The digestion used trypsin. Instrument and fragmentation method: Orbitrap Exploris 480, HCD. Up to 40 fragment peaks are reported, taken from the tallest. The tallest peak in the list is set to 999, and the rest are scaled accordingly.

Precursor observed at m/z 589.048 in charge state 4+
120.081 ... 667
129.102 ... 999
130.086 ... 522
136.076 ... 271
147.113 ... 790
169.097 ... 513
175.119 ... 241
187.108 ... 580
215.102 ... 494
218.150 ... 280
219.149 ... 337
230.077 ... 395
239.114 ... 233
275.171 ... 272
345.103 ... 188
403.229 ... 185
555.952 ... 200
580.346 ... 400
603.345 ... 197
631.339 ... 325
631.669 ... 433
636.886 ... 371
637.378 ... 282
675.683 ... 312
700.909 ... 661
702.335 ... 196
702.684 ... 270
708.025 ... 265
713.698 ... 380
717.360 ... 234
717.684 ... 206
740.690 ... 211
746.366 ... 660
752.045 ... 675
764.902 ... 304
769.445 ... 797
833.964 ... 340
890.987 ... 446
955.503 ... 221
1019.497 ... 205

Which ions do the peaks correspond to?
147.113 -> y1 | 218.150 -> y2 | 275.171 -> y3 | 403.229 -> y5 | 603.345 -> y7 | 580.346 -> y12^2+ | 636.886 -> y13^2+ | 700.909 -> y14^2+ | 769.445 -> y15^2+ | 833.964 -> y16^2+ | 890.987 -> y17^2+ | 955.503 -> y18^2+ | 675.683 -> y19^3+ | 713.698 -> y20^3+ | 752.045 -> y21^3+ | 215.102 -> b2 | 129.102 -> y1-H2O | 130.086 -> y1-NH3 | 187.108 -> a2 | 230.077 -> DN internal | 345.103 -> DND internal

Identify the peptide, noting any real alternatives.
* VDNDENEHQLSLRTVSLGAGAK (very high)

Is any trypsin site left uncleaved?
Count: 1. Location: after R13.